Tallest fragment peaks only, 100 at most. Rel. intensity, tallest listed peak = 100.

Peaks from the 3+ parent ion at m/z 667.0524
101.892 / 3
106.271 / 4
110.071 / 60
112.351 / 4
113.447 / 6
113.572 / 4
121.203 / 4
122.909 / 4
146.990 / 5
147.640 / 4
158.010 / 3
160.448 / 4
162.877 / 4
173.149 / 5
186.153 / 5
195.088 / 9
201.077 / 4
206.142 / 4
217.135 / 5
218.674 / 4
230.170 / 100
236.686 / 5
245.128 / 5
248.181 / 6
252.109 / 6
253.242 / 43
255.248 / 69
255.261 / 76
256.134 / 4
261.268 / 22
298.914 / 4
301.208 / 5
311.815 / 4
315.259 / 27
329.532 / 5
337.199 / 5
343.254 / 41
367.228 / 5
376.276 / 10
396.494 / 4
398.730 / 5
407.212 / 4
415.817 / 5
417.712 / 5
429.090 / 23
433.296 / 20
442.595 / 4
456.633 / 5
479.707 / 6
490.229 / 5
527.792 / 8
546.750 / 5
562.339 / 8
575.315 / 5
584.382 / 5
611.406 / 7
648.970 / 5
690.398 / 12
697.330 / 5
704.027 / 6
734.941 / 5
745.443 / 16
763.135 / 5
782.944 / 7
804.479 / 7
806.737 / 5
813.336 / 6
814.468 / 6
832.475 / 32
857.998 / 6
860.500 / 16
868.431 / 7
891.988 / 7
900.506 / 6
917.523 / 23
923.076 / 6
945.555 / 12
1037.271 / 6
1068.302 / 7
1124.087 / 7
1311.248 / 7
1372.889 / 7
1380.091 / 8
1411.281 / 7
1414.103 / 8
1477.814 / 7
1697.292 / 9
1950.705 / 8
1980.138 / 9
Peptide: [TMT6plex]-IPFTGSIHGGLQEGK[TMT6plex]
Probability: 0.99
Could also be: -
Modifications: a TMT 6/10/11-plex tag on the N-terminus and a TMT 6/10/11-plex tag on K15; Elemental formula: C85[13C]8H149N21[15N]2O25; Precursor mass error: +2.5 ppm; Explained intensity: 41%; Precursor neutral mass: 1998.135 Da
Annotated peaks:
  376.276 y1
  433.296 y2
  562.339 y3
  690.398 y4
  860.500 y6
  917.523 y7
  527.792 y8++
  343.254 b1
  745.443 b5
  832.475 b6
  945.555 b7
  814.468 b6-H2O
  315.259 a1
  804.479 a6
  252.109 int(HGG)
  490.229 int(PFTGS)
  110.071 imm. H
  230.170 cleaved tag

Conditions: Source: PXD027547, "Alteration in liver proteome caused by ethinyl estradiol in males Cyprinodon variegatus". The material is from Cyprinodon variegatus. Sample conditions: run type: fraction series; material: liver; sex: male; TMT mix: 5 ethinyl estradiol 100 ng/L pools and 5 solvent control (DMSO) pools; time: 7 days exposure. Digestion was done with trypsin. The mass spectrometer used for acquisition was LTQ Orbitrap Elite.